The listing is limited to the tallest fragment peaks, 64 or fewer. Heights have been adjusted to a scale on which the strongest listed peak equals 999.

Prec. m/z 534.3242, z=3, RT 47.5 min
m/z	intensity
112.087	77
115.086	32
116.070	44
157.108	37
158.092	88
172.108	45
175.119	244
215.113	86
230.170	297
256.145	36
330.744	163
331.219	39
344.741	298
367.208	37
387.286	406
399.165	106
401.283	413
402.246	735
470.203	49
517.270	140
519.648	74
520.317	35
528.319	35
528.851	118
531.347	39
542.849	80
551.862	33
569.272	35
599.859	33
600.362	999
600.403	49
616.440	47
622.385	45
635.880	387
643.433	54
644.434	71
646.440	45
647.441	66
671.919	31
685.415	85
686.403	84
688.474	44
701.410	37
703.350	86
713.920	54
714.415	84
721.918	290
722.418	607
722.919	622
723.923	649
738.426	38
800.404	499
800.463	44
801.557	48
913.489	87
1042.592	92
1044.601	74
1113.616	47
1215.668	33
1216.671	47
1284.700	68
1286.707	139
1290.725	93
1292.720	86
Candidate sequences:
  [TMT6plex]-TK[TMT6plex]LPWDAVGR: high, 99%
PTMs: a TMT 6/10/11-plex tag on the N-terminus and a TMT 6/10/11-plex tag on K2
Formula: C68[13C]8H123N17[15N]2O18
Mass error: +0.3 ppm
Matched intensity: 53%
Protein: Hydroxymethylglutaryl-CoA synthase, mitochondrial (Hmgcs2, P54869)
Position in protein: 117-126
Species: Mus musculus
Assignments:
mz,ion
175.12,y1
402.25,y4
517.27,y5
703.35,y6
800.40,y7
913.49,y8
331.22,b1
688.47,b2
344.74,b2^2+
801.56,b3
401.28,b3^2+
542.85,b5^2+
600.36,b6^2+
635.88,b7^2+
685.42,b8^2+
713.92,b9^2+
157.11,y1-H2O
158.09,y1-NH3
215.11,y2-NH3
528.32,precursor-H2O^3+
399.17,PWD internal
470.20,PWDA internal
569.27,PWDAV internal
112.09,immonium R-NH3
230.17,intact tag
714.42,b9^2+ isotope

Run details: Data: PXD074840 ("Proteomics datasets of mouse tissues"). Sample source (organism): Mus musculus. Proteins were cut into peptides with trypsin. Instrument: Orbitrap Exploris 240; fragmentation: HCD.